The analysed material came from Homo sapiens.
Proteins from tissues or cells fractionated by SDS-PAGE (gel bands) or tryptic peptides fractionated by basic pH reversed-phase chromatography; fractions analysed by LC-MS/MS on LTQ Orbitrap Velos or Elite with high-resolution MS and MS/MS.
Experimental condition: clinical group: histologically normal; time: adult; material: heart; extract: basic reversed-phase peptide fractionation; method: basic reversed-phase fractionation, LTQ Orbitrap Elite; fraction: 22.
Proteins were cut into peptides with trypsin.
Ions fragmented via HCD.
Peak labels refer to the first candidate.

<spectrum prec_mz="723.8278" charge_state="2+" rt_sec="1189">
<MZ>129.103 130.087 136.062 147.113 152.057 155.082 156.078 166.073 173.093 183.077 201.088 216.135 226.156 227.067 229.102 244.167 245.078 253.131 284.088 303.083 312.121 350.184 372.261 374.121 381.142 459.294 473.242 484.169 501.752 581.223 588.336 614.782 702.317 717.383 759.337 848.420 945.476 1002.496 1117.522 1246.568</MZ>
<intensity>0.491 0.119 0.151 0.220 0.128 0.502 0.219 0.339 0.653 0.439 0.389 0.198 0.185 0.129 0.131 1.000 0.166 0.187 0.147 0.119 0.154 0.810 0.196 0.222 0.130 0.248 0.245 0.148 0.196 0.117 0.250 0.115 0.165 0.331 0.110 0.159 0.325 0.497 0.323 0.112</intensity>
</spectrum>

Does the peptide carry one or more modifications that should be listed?
None.

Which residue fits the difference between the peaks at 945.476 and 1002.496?
Subtraction gives 57.020, which matches the residue mass of glycine (G) (57.021).

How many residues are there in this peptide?
13 residues in total.

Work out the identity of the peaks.
y1+ +K = 147.113, y2+ +P = 244.167, y3+ +K = 372.261, y4+ +S = 459.294, y5+ +E = 588.336, y6+ +E = 717.383, y7+ +M = 848.420, y8+ +P = 945.476, y8++ = 473.242, y9+ +G = 1002.496, y9++ = 501.752, y10+ +D = 1117.522, y11+ +E = 1246.568, b2+ +EA = 201.088, y1-H2O+ = 129.103, y1-NH3+ = 130.087, y2-H2O+ = 226.156, y11-H2O++ = 614.782, b2-H2O+ = 183.077, b3-H2O+ = 312.121, b5-H2O+ = 484.169, b6-H2O+ = 581.223, a2+ = 173.093, int. GP = 155.082, int. SK = 216.135, int. ED-H2O = 227.067, int. PM = 229.102, int. ED = 245.078, int. PMEESK = 702.317

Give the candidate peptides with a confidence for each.
EAEDGPMEESKPK, probability 99%

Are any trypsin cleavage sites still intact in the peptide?
None present.

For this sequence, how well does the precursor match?
Compared with the calculated m/z (723.8245), the error amounts to +4.6 ppm.

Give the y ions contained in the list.
y1, y2, y3, y4, y5, y6, y7, y8, y9, y10 and y11.